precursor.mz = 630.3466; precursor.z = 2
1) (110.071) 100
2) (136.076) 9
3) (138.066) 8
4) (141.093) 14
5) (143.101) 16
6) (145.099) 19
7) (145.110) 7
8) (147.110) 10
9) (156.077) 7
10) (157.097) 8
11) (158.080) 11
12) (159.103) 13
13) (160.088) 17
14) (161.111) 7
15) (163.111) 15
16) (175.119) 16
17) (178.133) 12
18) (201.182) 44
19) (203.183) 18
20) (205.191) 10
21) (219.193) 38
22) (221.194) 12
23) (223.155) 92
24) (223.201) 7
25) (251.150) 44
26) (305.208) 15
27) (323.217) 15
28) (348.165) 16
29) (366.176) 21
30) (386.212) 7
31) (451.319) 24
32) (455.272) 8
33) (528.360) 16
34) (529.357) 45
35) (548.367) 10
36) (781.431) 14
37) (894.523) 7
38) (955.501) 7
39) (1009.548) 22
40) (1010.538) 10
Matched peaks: 451.319 y(1) +K[+304.2054] | 781.431 y(4) +SNE | 894.523 y(5) +I | 1009.548 y(6) +D | 251.150 b(2) +HI | 366.176 b(3) +D | 348.165 b(3)-18 | 223.155 a(2) | 110.071 H immonium
Shortlist:
1. HIDISNEK[+304.2054] [high]
Error: -3.0 ppm
Bonds covered: 4 of 7
Order not shown by the fragments: H1-I2, S5-E7

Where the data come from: Origin (species): Penaeus vannamei. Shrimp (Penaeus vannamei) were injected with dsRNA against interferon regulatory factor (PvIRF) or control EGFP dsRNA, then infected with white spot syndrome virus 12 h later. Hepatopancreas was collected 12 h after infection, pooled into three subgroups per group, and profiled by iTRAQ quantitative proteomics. Conditions of this sample: material: hepatopancreas; treatment: white spot syndrome virus infection; time: 12 h post infection. Proteins were cut into peptides with trypsin. The data come from Q Exactive HF.